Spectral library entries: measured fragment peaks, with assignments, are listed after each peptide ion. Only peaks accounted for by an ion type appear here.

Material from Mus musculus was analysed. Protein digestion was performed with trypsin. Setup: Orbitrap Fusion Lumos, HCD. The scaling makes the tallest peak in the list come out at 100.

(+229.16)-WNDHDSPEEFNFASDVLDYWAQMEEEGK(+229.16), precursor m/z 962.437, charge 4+
120.081  16% [Imm-F],
136.076  31% [Imm-Y],
159.092  57% [Imm-W],
230.170  25% [tag ion],
262.119  8% [FN internal],
356.146  11% [PEE internal],
376.276  27% [y1],
433.298  85% [y2],
449.207  11% [b5++],
492.723  12% [b6++],
544.330  8% [y3-H2O],
562.340  52% [y3],
605.770  16% [b8++],
645.320  27% [b3],
670.292  43% [b9++],
673.372  12% [y4-H2O],
691.383  57% [y4],
743.826  27% [b10++],
744.327  27% [b10++ 13C],
782.379  14% [b4],
791.842  8% [b11-H2O++],
792.340  12% [b11-NH3++],
800.847  71% [b11++],
801.348  84% [b11++ 13C],
802.414  15% [y5-H2O],
820.425  66% [y5],
865.875  10% [b12-NH3++],
874.381  36% [b12++],
874.883  50% [b12++ 13C],
897.405  51% [b5],
901.391  9% [b13-NH3++],
909.899  23% [b13++],
910.400  31% [b13++ 13C],
944.909  8% [b14-NH3++],
951.465  49% [y6],
966.427  8% [b6-H2O],
984.437  51% [b6],
1001.924  13% [b15-H2O++],
1002.423  29% [b15-NH3++],
1010.929  60% [b15++],
1011.430  100% [b15++ 13C],
1060.463  10% [b16++],
1062.501  13% [y7-NH3],
1079.524  22% [y7],
1150.561  29% [y8],
1166.013  9% [b18-NH3++],
1174.518  23% [b18++],
1175.020  46% [b18++ 13C],
1210.532  12% [b8],
1336.640  8% [y9],
1339.574  17% [b9],
1486.643  8% [b10],
1487.647  9% [b10 13C]
Match confidence: 99%

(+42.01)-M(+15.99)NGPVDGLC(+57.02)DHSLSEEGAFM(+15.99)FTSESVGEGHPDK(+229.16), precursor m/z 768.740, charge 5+
120.081  35% [Imm-F],
167.093  3% [GH-CO internal],
189.087  3% [TS internal],
190.053  37% [b1],
195.088  3% [GH internal],
217.082  5% [SE internal],
230.170  5% [tag ion],
267.116  4% [FM(+15.99)-CO internal],
295.111  8% [FM(+15.99) internal],
297.120  3% [b3-CH4SO],
304.096  6% [b2],
312.155  3% [PVD internal],
361.118  10% [b3],
363.211  5% [y4++],
376.276  26% [y1],
484.754  10% [y7++],
491.303  5% [y2],
534.288  6% [y8++],
577.804  11% [y9++],
588.355  100% [y3],
642.325  5% [y10++],
685.841  18% [y11++],
725.414  6% [y4],
736.365  13% [y12++],
736.866  16% [y12++ 13C],
782.435  14% [y5],
800.893  4% [y13-H2O++],
809.898  14% [y13++],
911.478  3% [y6],
968.499  25% [y7],
1067.567  4% [y8],
1154.599  5% [y9]
Match confidence: 99%